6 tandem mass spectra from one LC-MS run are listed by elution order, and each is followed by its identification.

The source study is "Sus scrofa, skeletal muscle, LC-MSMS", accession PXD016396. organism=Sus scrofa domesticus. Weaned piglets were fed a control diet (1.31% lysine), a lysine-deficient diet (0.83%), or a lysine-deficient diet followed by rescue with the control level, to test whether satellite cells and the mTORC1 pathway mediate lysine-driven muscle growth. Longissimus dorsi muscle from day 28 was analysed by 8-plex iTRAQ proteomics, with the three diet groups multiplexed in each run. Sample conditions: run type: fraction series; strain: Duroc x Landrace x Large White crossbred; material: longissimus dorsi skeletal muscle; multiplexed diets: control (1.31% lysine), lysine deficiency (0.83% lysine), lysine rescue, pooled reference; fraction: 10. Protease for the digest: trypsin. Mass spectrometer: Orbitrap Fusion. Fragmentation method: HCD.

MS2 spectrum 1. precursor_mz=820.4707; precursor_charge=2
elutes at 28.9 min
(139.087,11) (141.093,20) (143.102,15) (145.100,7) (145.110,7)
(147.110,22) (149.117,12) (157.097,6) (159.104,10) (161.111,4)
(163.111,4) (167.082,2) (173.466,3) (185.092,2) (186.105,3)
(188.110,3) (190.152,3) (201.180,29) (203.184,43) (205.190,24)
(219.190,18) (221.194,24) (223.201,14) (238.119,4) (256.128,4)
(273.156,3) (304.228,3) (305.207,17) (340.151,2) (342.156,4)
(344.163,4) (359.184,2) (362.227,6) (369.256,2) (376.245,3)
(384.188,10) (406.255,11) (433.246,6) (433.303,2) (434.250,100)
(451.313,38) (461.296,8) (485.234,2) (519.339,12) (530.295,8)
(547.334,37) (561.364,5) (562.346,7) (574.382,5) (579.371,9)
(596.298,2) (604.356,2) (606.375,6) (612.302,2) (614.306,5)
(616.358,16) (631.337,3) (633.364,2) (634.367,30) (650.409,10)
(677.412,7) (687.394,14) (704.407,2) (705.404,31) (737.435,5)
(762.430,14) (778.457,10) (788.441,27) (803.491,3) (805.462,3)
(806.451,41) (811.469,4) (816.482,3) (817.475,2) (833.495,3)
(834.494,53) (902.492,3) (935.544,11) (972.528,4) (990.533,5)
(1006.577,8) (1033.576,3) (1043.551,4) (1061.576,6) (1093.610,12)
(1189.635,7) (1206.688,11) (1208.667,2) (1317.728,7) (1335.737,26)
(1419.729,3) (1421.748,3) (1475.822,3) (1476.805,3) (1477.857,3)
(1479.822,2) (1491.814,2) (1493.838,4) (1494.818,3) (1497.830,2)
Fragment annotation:
mz,ion
157.10,internal PS-CO
167.08,internal PS-H2O
185.09,internal PS
238.12,internal PSA-H2O
256.13,internal PSA
406.26,a1+
433.30,y1-H2O+
434.25,b1+
451.31,y1+
519.34,a2+
547.33,b2+
561.36,y2-H2O+
562.35,y2-NH3+
579.37,y2+
606.38,a3+
616.36,b3-H2O+
634.37,b3+
650.41,y3+
677.41,a4+
687.39,b4-H2O+
705.40,b4+
737.44,y4+
778.46,a5+
788.44,b5-H2O+
806.45,b5+
811.47,precursor-H2O++
816.48,y5-H2O+
817.48,y5-NH3+
834.49,y5+
935.54,y6+
972.53,b7-H2O+
990.53,b7+
1006.58,y7+
1033.58,a8+
1043.55,b8-H2O+
1061.58,b8+
1093.61,y8+
1189.64,b9+
1206.69,y9+
Rank 1: [iTRAQ8plex]-ELSATPSAQK[iTRAQ8plex] 99%
Bond coverage: 9 of 9 | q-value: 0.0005 | Neutral mass: 1638.927 Da

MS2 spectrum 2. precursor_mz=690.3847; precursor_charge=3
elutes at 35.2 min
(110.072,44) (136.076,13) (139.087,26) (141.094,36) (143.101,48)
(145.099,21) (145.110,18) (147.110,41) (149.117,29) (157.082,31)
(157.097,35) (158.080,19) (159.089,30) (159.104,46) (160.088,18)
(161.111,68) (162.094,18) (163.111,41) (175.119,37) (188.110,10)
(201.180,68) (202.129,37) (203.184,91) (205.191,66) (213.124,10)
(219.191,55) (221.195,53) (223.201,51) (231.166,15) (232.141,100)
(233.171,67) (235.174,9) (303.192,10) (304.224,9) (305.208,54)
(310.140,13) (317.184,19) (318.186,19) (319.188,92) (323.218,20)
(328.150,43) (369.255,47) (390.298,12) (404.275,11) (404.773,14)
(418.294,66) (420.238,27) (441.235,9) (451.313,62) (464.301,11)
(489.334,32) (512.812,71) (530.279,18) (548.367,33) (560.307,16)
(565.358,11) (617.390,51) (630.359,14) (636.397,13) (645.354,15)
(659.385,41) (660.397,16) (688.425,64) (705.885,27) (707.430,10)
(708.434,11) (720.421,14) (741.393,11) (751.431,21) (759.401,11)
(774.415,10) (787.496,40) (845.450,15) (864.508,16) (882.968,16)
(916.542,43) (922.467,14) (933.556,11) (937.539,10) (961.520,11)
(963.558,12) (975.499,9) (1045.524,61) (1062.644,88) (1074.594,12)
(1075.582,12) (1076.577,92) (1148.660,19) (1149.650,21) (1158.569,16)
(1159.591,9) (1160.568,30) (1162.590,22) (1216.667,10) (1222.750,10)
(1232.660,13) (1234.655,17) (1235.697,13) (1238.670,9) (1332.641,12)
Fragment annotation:
mz,ion
175.12,y1+
369.26,b1++
404.77,b2++
512.81,b4++
560.31,y5+
659.39,y6+
705.89,b8++
774.42,y7+
845.45,y8+
1045.52,y10+
1160.57,y11+
1332.64,y13+
Rank 1: [iTRAQ8plex]-K[iTRAQ8plex]ATDAEADVASLNR 90%
Bond coverage: 9 of 13 | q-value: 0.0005 | Neutral mass: 2068.132 Da

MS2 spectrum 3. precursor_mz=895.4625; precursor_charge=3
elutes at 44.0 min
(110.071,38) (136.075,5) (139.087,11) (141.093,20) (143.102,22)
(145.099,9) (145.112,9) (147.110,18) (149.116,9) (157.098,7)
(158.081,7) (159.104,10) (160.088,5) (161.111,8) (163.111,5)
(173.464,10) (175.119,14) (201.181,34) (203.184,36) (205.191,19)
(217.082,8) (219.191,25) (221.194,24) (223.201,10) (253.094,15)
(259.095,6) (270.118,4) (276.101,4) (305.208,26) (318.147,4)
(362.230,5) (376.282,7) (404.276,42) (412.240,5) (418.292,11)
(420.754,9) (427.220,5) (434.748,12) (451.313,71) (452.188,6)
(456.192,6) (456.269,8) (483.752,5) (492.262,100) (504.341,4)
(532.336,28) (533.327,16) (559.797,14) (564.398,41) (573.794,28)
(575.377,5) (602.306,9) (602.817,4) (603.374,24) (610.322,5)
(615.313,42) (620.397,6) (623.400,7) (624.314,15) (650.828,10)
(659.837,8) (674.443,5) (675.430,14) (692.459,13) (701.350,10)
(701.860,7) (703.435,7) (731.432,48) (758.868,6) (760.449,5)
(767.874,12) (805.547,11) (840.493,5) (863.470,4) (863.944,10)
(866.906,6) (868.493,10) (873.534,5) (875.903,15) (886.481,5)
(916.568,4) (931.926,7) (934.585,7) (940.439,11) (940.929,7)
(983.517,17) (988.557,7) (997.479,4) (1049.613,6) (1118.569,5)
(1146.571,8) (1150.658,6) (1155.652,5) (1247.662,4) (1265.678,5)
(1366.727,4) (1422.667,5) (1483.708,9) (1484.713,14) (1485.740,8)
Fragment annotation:
mz,ion
110.07,H immonium
136.08,Y immonium
217.08,internal TD
253.09,internal HD
376.28,a1+
404.28,b1+
434.75,b5++
451.31,y1+
452.19,internal AQHD
483.75,b6-NH3++
492.26,b6++
504.34,a2+
532.34,b2+
564.40,y2+
573.79,b7++
575.38,a3+
603.37,b3+
615.31,b8-H2O++
624.31,b8++
650.83,b9-H2O++
659.84,b9++
674.44,y3-H2O+
675.43,y3-NH3+
692.46,y3+
701.35,b10-H2O++
703.44,a4+
731.43,b4+
758.87,b11-H2O++
767.87,b11++
805.55,y4+
840.49,a5+
866.91,b13-H2O++
868.49,b5+
875.90,b13++
916.57,y5-H2O+
931.93,b14-NH3++
934.59,y5+
940.44,b14++
983.52,b6+
1049.61,y6+
1146.57,b7+
1150.66,y7+
1247.66,y8-H2O+
1265.68,y8+
1366.73,y9+
Rank 1: [iTRAQ8plex]-VQAQHDYTATDTDELQLK[iTRAQ8plex] 99%
Bond coverage: 17 of 17 | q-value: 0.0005 | Neutral mass: 2683.366 Da

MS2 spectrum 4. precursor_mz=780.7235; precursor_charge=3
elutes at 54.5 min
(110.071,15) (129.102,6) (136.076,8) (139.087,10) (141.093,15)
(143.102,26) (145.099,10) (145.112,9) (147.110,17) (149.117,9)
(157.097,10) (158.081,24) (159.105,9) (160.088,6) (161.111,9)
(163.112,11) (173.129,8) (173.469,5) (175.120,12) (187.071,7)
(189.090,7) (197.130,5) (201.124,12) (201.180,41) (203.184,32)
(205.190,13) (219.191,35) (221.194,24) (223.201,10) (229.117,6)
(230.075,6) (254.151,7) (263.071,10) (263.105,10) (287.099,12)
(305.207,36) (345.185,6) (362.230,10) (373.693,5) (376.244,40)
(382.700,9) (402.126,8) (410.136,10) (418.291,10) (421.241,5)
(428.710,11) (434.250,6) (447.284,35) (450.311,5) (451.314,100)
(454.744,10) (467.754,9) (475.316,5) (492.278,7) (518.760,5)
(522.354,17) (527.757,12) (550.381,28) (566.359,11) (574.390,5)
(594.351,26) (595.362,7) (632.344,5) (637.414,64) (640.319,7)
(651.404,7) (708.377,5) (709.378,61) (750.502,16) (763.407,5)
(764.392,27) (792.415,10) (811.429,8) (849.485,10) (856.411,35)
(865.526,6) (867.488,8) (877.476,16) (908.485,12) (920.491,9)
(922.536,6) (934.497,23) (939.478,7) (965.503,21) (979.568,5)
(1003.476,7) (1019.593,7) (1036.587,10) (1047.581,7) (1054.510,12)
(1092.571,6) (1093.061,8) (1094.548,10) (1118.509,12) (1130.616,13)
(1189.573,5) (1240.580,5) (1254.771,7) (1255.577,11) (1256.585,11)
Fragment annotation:
mz,ion
230.08,internal DGG
287.10,internal DGGG
376.24,b1+
410.14,internal FDM[Oxidation]
447.28,b2+
451.31,y1+
550.38,y2+
566.36,a3+
594.35,b3+
637.41,y3+
709.38,b4+
750.50,y4+
792.42,b5-CH4SO+
856.41,b5+
865.53,y5+
922.54,y6+
939.48,b6-CH4SO+
979.57,y7+
1003.48,b6+
1036.59,y8+
1054.51,b7-CH4SO+
1118.51,b7+
Rank 1: [iTRAQ8plex]-AAFDM[Oxidation]FDADGGGDISVK[iTRAQ8plex] 99%
Bond coverage: 15 of 16 | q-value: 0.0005 | Neutral mass: 2339.149 Da

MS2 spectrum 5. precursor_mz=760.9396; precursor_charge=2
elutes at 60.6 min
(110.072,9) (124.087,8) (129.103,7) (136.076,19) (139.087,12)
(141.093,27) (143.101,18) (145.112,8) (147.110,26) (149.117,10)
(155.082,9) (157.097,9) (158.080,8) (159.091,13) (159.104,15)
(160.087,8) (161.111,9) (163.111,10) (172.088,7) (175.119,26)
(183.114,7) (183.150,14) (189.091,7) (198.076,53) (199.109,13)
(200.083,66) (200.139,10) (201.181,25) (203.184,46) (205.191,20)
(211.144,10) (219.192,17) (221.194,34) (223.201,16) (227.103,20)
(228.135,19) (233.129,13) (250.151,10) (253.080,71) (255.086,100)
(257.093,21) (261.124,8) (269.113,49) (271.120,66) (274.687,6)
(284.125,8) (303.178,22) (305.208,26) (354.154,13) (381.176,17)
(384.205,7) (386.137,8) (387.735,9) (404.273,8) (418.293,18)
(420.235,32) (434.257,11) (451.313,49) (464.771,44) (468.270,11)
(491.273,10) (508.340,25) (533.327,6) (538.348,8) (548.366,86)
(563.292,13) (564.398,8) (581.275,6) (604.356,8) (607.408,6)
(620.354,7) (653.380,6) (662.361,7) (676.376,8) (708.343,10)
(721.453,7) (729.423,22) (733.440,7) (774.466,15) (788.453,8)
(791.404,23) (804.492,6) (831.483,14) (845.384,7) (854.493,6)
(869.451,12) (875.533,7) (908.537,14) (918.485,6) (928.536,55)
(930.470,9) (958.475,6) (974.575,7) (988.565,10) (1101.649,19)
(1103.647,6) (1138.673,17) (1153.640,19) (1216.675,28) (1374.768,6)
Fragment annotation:
mz,ion
175.12,y1+
420.24,b1+
533.33,b2+
620.35,b3+
733.44,b4+
788.45,y6+
974.58,b6+
988.57,y8+
1101.65,y9+
Rank 1: [iTRAQ8plex]-DLSLLQIQMR 90%
Bond coverage: 6 of 9 | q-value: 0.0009 | Neutral mass: 1519.865 Da

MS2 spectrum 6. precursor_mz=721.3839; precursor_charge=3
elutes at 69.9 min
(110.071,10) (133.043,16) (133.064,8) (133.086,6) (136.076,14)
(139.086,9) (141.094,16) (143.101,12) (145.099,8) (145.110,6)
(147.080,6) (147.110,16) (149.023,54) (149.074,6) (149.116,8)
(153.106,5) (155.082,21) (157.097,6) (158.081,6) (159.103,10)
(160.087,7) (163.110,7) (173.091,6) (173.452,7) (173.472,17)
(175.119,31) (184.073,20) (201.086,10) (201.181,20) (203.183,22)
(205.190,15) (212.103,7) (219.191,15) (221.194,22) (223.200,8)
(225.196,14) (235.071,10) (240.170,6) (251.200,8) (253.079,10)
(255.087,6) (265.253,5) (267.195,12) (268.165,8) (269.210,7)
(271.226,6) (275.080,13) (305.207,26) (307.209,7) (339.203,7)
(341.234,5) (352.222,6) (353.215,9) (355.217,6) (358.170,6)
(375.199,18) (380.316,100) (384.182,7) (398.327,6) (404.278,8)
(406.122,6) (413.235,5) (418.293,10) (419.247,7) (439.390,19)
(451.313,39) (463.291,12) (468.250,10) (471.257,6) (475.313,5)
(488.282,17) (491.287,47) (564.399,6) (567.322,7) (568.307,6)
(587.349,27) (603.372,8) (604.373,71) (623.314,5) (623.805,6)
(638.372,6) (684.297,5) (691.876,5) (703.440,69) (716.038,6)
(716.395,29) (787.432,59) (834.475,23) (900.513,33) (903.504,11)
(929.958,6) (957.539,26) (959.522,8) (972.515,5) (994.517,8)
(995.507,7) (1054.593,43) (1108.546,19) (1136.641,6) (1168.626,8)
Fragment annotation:
mz,ion
133.04,C(cam) immonium
175.12,y1+
268.17,internal PGL
339.20,internal PGLA
358.17,y3-NH3+
375.20,y3+
406.12,internal MC[Carbamidomethyl]N
463.29,a1+
471.26,y4-NH3+
488.28,y4+
491.29,b1+
587.35,y5+
604.37,b2+
703.44,b3+
716.40,y6+
787.43,y7+
834.48,b4+
900.51,y8+
957.54,y9+
994.52,b5+
1054.59,y10+
1108.55,b6+
1168.63,y11+
Rank 1: [iTRAQ8plex]-WLVMC[Carbamidomethyl]NPGLAEVIAER 99%
Bond coverage: 14 of 15 | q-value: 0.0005 | Neutral mass: 2161.130 Da